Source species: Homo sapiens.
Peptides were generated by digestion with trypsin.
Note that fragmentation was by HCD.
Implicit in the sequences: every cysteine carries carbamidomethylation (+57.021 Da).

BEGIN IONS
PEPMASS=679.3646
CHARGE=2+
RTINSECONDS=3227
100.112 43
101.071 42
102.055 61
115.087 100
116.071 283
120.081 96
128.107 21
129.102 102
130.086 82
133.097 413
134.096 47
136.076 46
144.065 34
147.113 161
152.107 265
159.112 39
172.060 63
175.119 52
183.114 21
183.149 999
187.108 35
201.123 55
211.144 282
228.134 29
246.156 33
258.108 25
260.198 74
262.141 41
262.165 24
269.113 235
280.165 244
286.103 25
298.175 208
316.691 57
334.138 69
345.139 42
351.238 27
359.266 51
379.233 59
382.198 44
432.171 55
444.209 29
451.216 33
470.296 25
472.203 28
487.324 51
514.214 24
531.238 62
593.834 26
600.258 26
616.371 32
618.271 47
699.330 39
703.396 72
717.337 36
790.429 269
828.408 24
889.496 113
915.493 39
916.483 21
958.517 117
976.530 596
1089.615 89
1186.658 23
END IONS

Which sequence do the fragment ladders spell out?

The neutral mass calculated from the precursor m/z 679.3646 and charge 2+ is 1356.715 Da.

Here is the y series, read from the C-terminus and starting from water plus a proton (19.018):
y1 147.113: +128.095 = K
y2 260.198: +113.085 = L/I
y3 359.266: +99.068 = V
y4 487.324: +128.058 = Q
y5 616.371: +129.047 = E
y6 703.396: +87.025 = S
y7 790.429: +87.033 = S
y8 889.496: +99.067 = V
y9 976.530: +87.034 = S
y10 1089.615: +113.085 = L/I
y11 1186.658: +97.043 = P
The whole peptide (MH+) lies 171.06 above the last y ion, matching maybe G + N; order not shown

b fragments, read from the N-terminus, starting with one proton (1.007):
b 172.060: +171.053 = maybe G + N; order not shown
b 269.113: +97.053 = P
b 382.198: +113.085 = L/I

That gives [gap 171.053]PLSVSSEQVLK; these steps do not settle the rest. Read L as L or I.

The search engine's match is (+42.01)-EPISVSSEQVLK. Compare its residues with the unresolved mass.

The gap of 171.053 is (+42.01)-E, calculated 171.053.
Peptide mass: 1356.714 Da (calculated).

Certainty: 99%
Fragment ions: 147.11 y1, 260.20 y2, 359.27 y3, 487.32 y4, 616.37 y5, 703.40 y6, 790.43 y7, 889.50 y8, 976.53 y9, 1089.62 y10, 1186.66 y11, 593.83 y11++, 172.06 b1, 269.11 b2, 382.20 b3, 129.10 y1-H2O, 130.09 y1-NH3, 470.30 y4-NH3, 958.52 y9-H2O, 451.22 b4-H2O, 144.07 a1, 280.17 int(PIS-H2O), 298.18 int(PIS), 345.14 int(SEQ), 432.17 int(SSEQ), 444.21 int(SEQV), 101.07 imm(Q), 102.06 imm(E)